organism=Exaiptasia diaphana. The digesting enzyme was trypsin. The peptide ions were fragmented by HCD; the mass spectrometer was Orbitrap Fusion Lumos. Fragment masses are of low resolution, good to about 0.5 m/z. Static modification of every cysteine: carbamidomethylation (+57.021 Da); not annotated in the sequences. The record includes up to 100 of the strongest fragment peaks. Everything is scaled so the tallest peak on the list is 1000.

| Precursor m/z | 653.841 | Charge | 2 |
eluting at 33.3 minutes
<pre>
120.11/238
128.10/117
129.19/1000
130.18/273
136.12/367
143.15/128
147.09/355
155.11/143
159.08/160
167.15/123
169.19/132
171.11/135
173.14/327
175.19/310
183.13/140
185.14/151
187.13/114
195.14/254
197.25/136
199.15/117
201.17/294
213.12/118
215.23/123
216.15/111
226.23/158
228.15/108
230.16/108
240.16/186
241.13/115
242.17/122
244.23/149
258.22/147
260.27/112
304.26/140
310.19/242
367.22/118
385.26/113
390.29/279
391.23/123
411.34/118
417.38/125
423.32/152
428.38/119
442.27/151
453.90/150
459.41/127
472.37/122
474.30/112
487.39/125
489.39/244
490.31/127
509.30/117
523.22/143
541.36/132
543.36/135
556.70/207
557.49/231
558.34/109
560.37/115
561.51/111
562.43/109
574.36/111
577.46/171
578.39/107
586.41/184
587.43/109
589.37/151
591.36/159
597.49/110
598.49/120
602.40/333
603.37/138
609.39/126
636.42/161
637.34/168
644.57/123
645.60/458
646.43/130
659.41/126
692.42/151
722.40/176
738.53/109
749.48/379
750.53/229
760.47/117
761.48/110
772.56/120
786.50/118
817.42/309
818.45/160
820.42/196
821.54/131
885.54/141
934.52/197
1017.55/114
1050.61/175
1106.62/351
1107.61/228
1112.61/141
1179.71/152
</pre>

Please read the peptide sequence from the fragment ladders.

The precursor is at m/z 653.841, its charge is 2+, and its neutral mass is 1305.667 Da.

Starting from water plus a proton (19.018), the y series reads from the C-terminus:
y1 175.19: +156.17 = R
y3 390.29: +215.10 = perhaps K/Q + S, or N + T (order unknown)
y4 489.39: +99.10 = V
y5 602.40: +113.01 = L/I
y6 749.48: +147.08 = F
y7 820.42: +70.94 = A
y8 934.52: +114.10 = N
y10 1106.62: +172.10 = perhaps A + T, or D + G (order unknown)
Delta mass, final y ion to intact peptide (MH+): 200.05 = perhaps A + E, or L/I + S, or T + V (order unknown)

With a proton (1.007) as the starting point, the b ladder from the N-terminus reads:
b2 201.17: +200.16 = perhaps A + E, or L/I + S, or T + V (order unknown)
b3 258.22: +57.05 = G
b5 487.39: +229.17 = perhaps D + N, or K/Q + T (order unknown)

Across the two ladders, b 258.22 to the complement of y 934.52: 114.94 = D

Result: <gap 200.16>GDNAFLV<gap 215.10>R, incomplete where a mass is shown. I and L are not distinguished.

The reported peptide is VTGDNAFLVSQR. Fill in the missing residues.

200.16: VT, 200.116 by calculation
215.10: SQ, 215.091 by calculation
The peptide's calculated mass is 1305.668 Da.

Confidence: high
Peak labels: y6 at 749.48; y10 at 1106.62; y5 at 602.40; a2 at 173.14; y1 at 175.19; b2 at 201.17; y3 at 390.29; y4 at 489.39; imm(F) at 120.11; y6 isotope at 750.53; y10 isotope at 1107.61; y8 at 934.52; y7 at 820.42; b3-H2O at 240.16; b3 at 258.22; b2-H2O at 183.13; y5 isotope at 603.37; y7 isotope at 821.54; b5 at 487.39; a3 at 230.16